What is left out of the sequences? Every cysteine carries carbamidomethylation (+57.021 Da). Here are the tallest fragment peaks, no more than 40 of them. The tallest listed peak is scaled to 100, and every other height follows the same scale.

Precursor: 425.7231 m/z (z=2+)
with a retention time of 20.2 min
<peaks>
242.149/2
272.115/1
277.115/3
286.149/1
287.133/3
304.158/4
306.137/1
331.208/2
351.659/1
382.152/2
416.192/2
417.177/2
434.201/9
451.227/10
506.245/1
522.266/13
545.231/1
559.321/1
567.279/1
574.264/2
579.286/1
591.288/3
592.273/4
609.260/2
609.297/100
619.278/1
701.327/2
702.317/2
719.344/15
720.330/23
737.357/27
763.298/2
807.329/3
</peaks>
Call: LQSAFER
Posterior probability: 0.99
Other possibilities: -
Modifications: none
Molecular formula: C37H59N11O12
Calculated mass: 849.4345 Da
Precursor mass error: -3.3 ppm
Intensity explained: 87%
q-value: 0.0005
Protein: Protein GrpE (grpE, B8GXP4)
Observed mass: 849.432 Da
Order not shown by the fragments: E6-R7
Annotated peaks: 242.15 is b2 | 277.12 is int(FE) | 286.15 is y2-H2O | 287.13 is y2-NH3 | 304.16 is y2 | 434.20 is y3-NH3 | 451.23 is y3 | 522.27 is y4 | 591.29 is y5-H2O | 592.27 is y5-NH3 | 609.30 is y5 | 719.34 is y6-H2O | 720.33 is y6-NH3 | 737.36 is y6

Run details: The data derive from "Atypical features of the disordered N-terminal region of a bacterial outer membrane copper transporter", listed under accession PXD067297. Species: Caulobacter vibrioides NA1000. Sample conditions: strain: NA1000; medium: PYE. The proteins were cleaved with trypsin. The mass spectrometer used for acquisition was timsTOF Pro.